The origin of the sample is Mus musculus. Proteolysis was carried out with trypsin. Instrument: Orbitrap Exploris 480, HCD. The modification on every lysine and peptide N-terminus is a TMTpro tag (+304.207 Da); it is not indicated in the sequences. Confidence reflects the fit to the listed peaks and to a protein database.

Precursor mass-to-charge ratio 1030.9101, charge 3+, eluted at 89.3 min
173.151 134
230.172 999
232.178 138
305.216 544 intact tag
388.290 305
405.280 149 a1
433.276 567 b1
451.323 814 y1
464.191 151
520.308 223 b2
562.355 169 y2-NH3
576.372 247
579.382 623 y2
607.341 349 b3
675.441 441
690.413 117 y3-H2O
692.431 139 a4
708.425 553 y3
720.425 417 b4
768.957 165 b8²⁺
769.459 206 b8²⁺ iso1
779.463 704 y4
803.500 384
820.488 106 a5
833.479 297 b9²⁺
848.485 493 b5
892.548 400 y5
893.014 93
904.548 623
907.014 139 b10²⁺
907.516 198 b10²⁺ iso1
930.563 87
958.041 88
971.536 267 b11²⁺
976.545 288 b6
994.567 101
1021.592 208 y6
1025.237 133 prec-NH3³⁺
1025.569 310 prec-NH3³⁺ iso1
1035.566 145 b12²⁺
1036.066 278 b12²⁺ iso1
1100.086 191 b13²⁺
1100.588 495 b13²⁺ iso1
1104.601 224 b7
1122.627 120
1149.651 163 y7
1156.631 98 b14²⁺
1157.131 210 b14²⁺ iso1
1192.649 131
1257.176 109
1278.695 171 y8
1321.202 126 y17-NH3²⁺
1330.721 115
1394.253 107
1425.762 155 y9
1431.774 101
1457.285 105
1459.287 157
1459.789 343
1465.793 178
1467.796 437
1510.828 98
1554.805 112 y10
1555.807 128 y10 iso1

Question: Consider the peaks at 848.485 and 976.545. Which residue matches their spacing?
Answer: The spacing of 128.060 matches glutamine (Q), whose residue mass is 128.059.

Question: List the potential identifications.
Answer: QSSLQQQKEFEQELAEQK
Confidence: 99%
Alternative assignments: none found

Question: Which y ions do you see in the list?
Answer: y1, y2, y3, y4, y5, y6, y7, y8, y9 and y10.

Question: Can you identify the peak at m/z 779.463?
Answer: The ion y4 gives the peak at m/z 779.463; it corresponds to the last 4 residues (AEQK), charge 1+.

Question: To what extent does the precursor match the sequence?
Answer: m/z calculated: 1030.9011. Resulting error: +8.7 ppm.